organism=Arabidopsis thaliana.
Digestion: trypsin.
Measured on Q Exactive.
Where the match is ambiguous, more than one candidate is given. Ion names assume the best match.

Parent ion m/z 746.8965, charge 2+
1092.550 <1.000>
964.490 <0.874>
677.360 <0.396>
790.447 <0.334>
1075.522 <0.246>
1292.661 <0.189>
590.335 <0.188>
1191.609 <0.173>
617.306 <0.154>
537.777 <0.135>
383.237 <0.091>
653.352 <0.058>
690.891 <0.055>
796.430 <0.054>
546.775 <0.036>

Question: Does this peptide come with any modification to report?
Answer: Yes, the following: propionamide on C6.

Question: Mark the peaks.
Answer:
590.335 y6
677.360 y7 +S
790.447 y8 +L
964.490 y9 +C(pam)
1092.550 y10 +Q
546.775 y10^2
1191.609 y11 +V
1292.661 y12 +T
1075.522 y10-17
537.777 y10-18^2

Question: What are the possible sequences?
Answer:
- VTTVQC(pam)LSGTGSLR (prob. 90%)

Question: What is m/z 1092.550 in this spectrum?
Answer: m/z 1092.550 represents y10, namely the last 10 residues (QCLSGTGSLR), charge 1+.